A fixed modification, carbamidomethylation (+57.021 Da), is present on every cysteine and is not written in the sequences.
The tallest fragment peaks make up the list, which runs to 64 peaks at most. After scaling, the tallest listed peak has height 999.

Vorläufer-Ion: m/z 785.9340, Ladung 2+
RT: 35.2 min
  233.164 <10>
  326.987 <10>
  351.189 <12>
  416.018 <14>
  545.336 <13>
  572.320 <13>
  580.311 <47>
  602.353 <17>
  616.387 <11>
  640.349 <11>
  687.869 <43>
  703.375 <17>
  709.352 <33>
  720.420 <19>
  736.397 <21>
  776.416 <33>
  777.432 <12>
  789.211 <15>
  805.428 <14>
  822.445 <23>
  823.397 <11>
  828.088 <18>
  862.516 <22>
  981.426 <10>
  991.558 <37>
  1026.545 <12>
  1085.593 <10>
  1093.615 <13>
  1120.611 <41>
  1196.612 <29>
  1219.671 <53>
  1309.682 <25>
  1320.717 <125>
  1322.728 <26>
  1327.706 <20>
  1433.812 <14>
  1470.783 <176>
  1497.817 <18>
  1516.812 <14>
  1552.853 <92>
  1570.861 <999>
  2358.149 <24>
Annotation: y5 = 545.336, y6 +G = 602.353, y8 +LF = 862.516, y9 +E = 991.558, y10 +E = 1120.611, y11 +V = 1219.671, y12 +T = 1320.717, y13 +L = 1433.812, b5 = 580.311, b6 +E = 709.352, b7 +L = 822.445, b9 +FG = 1026.545, b12 +TSL = 1327.706, b11-H2O = 1196.612, b12-H2O = 1309.682, precursor-NH3^2+ = 777.432, precursor = 1570.861
ID: HLTVEELFGTSLPK - 0.99
Elemental formula: C72H115N17O22
Monoisotopic mass: 1569.8403 Da
Error: +8.4 ppm
Backbone bonds with an ion: 10 of 13
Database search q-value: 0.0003

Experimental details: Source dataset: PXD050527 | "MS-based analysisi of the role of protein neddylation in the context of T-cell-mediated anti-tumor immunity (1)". organism=Mus musculus. Proteins resolved by SDS-PAGE (4-12% Bis-Tris), SYPRO Ruby stained; each lane reduced, alkylated and in-gel trypsin digested; peptides analysed by LC-MS/MS on a timsTOF Pro. Experimental condition: extract: SDS-PAGE lane, in-gel tryptic digest. The digesting enzyme was trypsin. The mass spectrometer was timsTOF Pro.